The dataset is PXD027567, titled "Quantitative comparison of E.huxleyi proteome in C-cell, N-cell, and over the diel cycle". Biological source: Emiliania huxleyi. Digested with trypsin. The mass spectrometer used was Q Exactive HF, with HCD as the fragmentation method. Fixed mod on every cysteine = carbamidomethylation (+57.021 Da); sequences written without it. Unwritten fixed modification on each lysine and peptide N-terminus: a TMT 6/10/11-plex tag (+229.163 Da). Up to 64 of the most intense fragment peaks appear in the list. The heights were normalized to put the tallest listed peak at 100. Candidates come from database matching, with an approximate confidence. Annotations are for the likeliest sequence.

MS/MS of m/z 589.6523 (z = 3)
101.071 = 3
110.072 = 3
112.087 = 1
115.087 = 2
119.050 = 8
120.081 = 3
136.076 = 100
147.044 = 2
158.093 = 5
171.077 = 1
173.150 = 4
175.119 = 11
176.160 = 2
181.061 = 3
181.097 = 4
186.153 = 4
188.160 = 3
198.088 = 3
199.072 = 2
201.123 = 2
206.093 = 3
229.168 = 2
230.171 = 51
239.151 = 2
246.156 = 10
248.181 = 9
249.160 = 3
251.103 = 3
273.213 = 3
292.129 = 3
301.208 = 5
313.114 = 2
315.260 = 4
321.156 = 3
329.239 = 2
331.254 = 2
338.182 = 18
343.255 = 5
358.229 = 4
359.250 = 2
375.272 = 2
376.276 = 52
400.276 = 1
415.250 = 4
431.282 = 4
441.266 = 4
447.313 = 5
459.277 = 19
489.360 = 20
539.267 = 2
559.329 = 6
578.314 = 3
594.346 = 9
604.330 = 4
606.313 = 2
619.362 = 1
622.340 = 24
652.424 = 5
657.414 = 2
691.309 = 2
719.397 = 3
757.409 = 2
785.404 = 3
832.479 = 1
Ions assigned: 101.071 immonium Q, 136.076 immonium Y, 230.171 tag ion, 273.213 a(1), 292.129 internal YQ, 301.208 b(1), 358.229 b(2), 359.250 y(1)-NH3, 376.276 y(1), 431.282 a(3), 441.266 b(3)-H2O, 459.277 b(3), 489.360 y(2), 594.346 a(4), 604.330 b(4)-H2O, 622.340 b(4), 652.424 y(3), 757.409 a(5), 785.404 b(5)
Best hit: AGTYYQSDYIK
Probability: 99%
Modified residues: only the fixed ones; Formula: C76[13C]8H125N15[15N]2O24; Calculated mass: 1765.9292 Da; Precursor mass error: +3.3 ppm; Matched intensity: 66%; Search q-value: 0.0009; Protein: Amino acid transporter transmembrane domain-containing protein (EMIHUDRAFT_460946, R1G0S3); Protein positions: 170-180; Organism: Emiliania huxleyi; Residues the ladder does not order: Q6-D8